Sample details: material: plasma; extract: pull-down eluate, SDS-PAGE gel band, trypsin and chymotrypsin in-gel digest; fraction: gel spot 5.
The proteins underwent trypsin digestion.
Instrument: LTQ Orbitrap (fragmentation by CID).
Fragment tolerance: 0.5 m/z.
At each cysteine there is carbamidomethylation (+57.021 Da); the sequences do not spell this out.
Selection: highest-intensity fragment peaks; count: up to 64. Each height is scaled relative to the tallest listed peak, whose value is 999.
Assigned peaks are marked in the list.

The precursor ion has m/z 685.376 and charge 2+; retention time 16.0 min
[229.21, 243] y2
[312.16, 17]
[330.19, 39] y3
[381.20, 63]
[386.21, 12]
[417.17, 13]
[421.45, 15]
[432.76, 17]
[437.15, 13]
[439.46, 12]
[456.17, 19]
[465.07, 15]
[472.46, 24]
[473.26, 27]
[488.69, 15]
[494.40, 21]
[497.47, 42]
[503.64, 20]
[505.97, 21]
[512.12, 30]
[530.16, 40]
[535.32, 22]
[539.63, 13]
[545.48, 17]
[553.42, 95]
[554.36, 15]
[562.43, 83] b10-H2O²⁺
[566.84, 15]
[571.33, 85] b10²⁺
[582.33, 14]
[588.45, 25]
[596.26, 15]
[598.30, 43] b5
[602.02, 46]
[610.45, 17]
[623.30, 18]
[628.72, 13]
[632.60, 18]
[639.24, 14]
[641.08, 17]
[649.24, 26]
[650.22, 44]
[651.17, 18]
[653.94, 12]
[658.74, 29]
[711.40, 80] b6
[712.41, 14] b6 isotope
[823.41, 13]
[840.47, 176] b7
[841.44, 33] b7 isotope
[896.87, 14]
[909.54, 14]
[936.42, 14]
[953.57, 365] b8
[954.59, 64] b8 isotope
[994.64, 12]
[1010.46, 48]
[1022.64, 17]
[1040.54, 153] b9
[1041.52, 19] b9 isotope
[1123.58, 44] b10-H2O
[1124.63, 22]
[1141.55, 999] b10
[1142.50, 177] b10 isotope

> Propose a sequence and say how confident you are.
#1 VNRNNLELSTPL, 0.99